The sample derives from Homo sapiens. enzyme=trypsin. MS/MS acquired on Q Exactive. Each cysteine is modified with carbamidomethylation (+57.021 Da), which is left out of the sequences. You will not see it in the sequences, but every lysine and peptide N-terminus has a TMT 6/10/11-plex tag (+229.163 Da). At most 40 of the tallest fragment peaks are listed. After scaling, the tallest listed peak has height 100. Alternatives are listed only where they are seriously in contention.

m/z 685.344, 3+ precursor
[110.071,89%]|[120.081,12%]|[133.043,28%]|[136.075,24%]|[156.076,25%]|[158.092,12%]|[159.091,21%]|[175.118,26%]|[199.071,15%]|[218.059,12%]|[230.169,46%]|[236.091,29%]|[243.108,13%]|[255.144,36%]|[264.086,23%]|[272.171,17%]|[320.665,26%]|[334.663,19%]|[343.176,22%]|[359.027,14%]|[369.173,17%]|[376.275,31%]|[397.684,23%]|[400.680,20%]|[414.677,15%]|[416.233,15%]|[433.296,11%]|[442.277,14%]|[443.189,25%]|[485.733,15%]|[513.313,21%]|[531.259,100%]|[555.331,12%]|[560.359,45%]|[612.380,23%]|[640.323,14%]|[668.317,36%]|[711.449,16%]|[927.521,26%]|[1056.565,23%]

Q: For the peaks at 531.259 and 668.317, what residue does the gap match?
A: The match is histidine (H): gap 137.058, residue mass 137.059.

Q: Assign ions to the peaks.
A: y1 +R = 175.118; y2 +P = 272.171; y4 +GI = 442.277; y5 +A = 513.313; y6 +V = 612.380; y7 +V = 711.449; y9 +SE = 927.521; y10 +E = 1056.565; b2 +GQ[Deamidated] = 416.233; b3 +D = 531.259; b4 +H = 668.317; b4^2 = 334.663; b5^2 +C = 414.677; b6^2 +G = 443.189; y1-NH3 = 158.092; y2-NH3 = 255.144; a4 = 640.323; internal CG = 218.059; H immonium = 110.071; C(cam) immonium = 133.043; tag ion = 230.169

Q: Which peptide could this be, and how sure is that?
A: GQ[Deamidated]DHCGIESEVVAGIPR (confidence 98%)

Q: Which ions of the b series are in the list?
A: b2, b3, b4, b5 and b6.

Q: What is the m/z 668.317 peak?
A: The ion at m/z 668.317 is b4, corresponding to the first 4 residues (GQDH), charge 1+.

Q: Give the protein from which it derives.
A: Cathepsin B (CTSB, P07858), residues 315 to 331.

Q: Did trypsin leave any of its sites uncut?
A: No.